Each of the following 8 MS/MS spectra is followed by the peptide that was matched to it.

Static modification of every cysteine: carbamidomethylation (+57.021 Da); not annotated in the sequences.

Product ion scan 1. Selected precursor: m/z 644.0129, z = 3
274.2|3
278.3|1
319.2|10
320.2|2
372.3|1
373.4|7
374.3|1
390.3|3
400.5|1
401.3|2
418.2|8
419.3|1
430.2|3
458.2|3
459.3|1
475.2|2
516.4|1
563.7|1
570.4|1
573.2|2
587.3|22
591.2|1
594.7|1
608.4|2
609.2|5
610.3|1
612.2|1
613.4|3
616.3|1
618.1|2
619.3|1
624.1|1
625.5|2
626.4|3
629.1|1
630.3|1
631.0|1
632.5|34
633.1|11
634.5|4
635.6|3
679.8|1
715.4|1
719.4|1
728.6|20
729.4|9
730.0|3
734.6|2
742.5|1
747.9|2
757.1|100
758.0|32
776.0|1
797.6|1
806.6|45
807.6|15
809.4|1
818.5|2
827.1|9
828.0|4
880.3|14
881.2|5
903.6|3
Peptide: GNFVGPTILHYVKPEMK
Posterior probability: 99%
Precursor mass error: -0.7 ppm
Explained peaks:
y5	632.5
y12^2	728.6
y13^2	757.1
y14^2	806.6
y15^2	880.3
y15^3	587.3
b3	319.2
b4	418.2
b5	475.2
b15^2	827.1
b5-NH3	458.2
b4 iso1	419.3
b5-NH3 iso1	459.3

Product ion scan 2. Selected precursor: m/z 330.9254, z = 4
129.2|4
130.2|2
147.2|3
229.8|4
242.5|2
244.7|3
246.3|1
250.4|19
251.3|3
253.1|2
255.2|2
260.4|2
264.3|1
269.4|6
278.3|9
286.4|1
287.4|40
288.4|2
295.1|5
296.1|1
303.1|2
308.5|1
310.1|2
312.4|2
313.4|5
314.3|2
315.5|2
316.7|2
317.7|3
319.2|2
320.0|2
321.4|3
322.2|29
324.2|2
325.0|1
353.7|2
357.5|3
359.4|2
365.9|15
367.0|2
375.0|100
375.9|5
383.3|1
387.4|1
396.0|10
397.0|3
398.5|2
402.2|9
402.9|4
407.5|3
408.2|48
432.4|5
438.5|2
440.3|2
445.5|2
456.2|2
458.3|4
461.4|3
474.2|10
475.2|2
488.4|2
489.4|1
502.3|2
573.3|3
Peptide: VKDDDPYNKVK
Posterior probability: 99%
Precursor mass error: +0.3 ppm
Explained peaks:
y1	147.2
y4	488.4
y6^2	375.0
y6^3	250.4
y7^2	432.4
b4	458.3
b5	573.3
b5^2	287.4
b8^2	474.2
b5-H2O^2	278.3
y10^3 or b7-H2O^2	408.2

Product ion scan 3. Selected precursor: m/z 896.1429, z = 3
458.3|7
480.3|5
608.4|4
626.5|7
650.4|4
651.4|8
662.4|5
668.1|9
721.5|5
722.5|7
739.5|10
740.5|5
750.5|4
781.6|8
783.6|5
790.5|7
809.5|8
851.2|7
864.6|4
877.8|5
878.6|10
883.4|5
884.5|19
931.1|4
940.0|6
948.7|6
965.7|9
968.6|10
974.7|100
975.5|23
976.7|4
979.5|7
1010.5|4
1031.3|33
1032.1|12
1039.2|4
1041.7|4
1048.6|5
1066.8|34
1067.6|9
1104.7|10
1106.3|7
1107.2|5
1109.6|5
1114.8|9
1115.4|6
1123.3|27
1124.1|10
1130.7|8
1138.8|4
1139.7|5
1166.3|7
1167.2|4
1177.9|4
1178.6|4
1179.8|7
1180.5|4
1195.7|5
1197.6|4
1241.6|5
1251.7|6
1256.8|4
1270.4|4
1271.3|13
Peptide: AVASLLAIPDADKSPQMNEFLSQIK
Posterior probability: 90%
Precursor mass error: +0.8 ppm
Explained peaks:
y7	864.6
y9	1109.6
y17^2	974.7
y18^2	1031.3
y19^2	1066.8
y20^2	1123.3
y21^2	1179.8
b7	626.5
b8	739.5
y17-H2O^2	965.7
b7-H2O	608.4
b8-H2O	721.5
b14-H2O^2 or y11^2	668.1
b8 iso1	740.5

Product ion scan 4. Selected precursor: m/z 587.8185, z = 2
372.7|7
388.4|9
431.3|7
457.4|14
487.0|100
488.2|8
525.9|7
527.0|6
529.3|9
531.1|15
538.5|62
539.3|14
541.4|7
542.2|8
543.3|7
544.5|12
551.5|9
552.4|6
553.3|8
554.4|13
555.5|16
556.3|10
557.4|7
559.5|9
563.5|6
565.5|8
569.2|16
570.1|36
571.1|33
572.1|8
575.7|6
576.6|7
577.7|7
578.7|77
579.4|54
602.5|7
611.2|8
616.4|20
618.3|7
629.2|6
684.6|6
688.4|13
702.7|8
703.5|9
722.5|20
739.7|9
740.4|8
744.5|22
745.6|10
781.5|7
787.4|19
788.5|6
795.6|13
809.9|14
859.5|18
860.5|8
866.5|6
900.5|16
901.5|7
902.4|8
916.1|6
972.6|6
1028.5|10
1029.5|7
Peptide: SDLDKEVLQK
Posterior probability: 99%
Precursor mass error: -1.4 ppm
Explained peaks:
y3	388.4
y5	616.4
y6	744.5
y6^2	372.7
y7	859.5
y8	972.6
y8^2	487.0
y9^2	544.5
b4	431.3
b6	688.4
b7	787.4
b8	900.5
b9	1028.5
b5-NH3	542.2
prec-H2O^2	578.7
y6 iso1	745.6
b7 iso1	788.5
y7 iso1	860.5
b8 iso1	901.5
b9 iso1	1029.5

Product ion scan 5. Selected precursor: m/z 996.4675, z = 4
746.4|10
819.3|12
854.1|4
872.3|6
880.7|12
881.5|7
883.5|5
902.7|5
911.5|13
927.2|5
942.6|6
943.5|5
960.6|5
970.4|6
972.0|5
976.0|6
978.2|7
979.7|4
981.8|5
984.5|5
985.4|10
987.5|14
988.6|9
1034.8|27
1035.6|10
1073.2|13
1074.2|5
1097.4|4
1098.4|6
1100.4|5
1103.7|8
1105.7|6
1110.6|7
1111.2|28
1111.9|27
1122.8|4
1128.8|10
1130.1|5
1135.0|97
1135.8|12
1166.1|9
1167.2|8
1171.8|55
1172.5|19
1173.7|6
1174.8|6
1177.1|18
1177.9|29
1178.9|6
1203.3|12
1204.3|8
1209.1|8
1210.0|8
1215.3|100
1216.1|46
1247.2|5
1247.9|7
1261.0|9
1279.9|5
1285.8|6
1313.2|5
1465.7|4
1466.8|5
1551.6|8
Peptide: LGGILQANDGNCHLDSNGMYTDSSNKDYPSLSQIAVK
Posterior probability: 90%
Precursor mass error: -1.6 ppm
Explained peaks:
y9	942.6
y10	1105.7
y15^2	819.3
y22^2	1203.3
y26^2	1465.7
y28^3	1034.8
y30^3	1111.2
y31^3	1135.0
y33^3	1215.3
b19^2	984.5
b11-H2O	1035.6
a10	911.5
b24^2 or y23^2	1261.0
y9 iso1	943.5

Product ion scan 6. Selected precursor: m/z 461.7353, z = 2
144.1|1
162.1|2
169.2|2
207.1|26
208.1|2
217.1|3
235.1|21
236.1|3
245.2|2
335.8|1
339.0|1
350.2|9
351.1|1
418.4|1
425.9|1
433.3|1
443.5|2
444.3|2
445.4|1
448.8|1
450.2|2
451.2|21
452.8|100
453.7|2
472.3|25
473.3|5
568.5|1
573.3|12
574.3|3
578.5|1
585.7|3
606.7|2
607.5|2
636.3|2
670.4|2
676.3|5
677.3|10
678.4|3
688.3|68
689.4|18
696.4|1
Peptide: SFDTPSLR
Posterior probability: 99%
Precursor mass error: +0.5 ppm
Explained peaks:
y4	472.3
y5	573.3
y6	688.3
b2	235.1
b3	350.2
b4	451.2
y6-H2O	670.4
b2-H2O	217.1
a2	207.1
prec-H2O^2	452.8
b3 iso1	351.1
y4 iso1	473.3
y5 iso1	574.3
y6 iso1	689.4

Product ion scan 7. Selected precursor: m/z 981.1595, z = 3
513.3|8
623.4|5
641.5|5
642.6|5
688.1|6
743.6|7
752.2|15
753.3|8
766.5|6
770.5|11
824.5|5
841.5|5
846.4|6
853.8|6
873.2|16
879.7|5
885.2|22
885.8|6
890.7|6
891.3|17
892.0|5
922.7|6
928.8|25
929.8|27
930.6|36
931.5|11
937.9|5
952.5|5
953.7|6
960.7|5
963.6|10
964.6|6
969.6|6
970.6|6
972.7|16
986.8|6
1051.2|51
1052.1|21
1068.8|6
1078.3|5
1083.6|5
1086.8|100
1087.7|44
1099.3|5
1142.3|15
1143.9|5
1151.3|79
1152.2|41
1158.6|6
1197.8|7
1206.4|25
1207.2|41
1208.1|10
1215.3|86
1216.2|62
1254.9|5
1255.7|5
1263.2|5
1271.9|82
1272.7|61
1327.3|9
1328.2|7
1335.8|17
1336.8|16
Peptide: ASIQLQEAELNEIQSETGFSHNQIVR
Posterior probability: 99%
Precursor mass error: -0.4 ppm | From protein: EF-hand domain-containing protein (A0A8W8IEN9)
Explained peaks:
y6	766.5
y10	1158.6
y13^2	752.2
y15^2	873.2
y16^2	929.8
y17^2	986.8
y18^2	1051.2
y19^2	1086.8
y20^2	1151.3
y21^2	1215.3
y22^2	1271.9
y23^2	1335.8
y24^3	928.8
b5	513.3
b6	641.5
b7	770.5
b8	841.5
b9	970.6
b10	1083.6
b11	1197.8
y20-H2O^2	1142.3
b6-H2O	623.4
b8-NH3	824.5
b9-H2O	952.5
y21-H2O^2 or y21-NH3^2	1206.4

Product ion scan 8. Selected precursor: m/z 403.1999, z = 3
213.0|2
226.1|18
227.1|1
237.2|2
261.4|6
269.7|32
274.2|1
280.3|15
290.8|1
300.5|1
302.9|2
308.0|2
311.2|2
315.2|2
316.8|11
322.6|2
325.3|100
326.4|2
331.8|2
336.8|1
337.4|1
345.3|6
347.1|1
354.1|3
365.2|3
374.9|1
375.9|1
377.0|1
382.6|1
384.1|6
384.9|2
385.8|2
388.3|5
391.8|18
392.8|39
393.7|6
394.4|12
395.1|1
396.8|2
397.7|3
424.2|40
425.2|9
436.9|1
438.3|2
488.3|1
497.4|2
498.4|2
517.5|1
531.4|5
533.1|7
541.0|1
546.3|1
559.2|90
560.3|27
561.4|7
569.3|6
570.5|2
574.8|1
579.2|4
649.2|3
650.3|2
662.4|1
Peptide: HTANPQPWEK
Posterior probability: 90%
Precursor mass error: -0.2 ppm
Explained peaks:
y4	559.2
y4^2	280.3
y6^2	392.8
b4	424.2
b6	649.2
b6^2	325.3
b9^2	531.4
b4 iso1	425.2
y4 iso1	560.3

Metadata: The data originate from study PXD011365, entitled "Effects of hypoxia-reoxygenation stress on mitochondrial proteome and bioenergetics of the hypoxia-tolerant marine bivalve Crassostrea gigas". The sample derives from Magallana gigas. enzyme=trypsin. Fragment tolerance: 0.5 m/z.